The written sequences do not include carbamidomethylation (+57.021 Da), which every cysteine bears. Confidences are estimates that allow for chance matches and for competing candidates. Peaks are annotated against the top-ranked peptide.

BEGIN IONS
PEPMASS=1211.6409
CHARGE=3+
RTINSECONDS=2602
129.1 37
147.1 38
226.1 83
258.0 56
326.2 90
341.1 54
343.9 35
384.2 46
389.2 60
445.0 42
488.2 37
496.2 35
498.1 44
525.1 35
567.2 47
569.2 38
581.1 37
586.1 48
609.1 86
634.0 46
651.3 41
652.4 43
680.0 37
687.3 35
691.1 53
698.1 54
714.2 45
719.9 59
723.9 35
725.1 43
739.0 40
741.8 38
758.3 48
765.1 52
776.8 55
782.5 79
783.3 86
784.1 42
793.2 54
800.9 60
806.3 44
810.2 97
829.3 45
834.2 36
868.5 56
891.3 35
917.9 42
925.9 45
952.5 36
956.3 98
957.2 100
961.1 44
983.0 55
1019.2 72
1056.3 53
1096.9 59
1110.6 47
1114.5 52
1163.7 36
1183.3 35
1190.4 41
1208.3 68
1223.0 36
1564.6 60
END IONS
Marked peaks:
- y1 +K, 147.1
- y3 +LE, 389.2
- y6 +NAI, 687.3
- y7 +A, 758.3
- y9 +PT, 956.3
- y11 +NL, 1183.3
- y15, 1564.6
- b7, 810.2
- a3, 343.9
Peptide call: ENQPEVLLADIMTTELVTAPNGINLPTANAILEK, 0.90
Modifications: none | Elemental formula: C159H266N40O54S | Intensity explained: 15% | Bonds covered: 8 of 33 | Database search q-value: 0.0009 | Precursor neutral mass: 3631.901 Da | Stretches of unproven order: E1-L7, L8-A19, P20-I23, N24-L25, P26-T27, N29-I31, L32-E33

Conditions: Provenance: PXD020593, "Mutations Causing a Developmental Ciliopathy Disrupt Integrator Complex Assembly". Organisms in this study: Drosophila melanogaster and Homo sapiens. Sample conditions: strain: S2. Digestion enzyme: trypsin. MS used: Orbitrap Fusion. Fragments were measured at unit resolution, so match them within 0.5 m/z.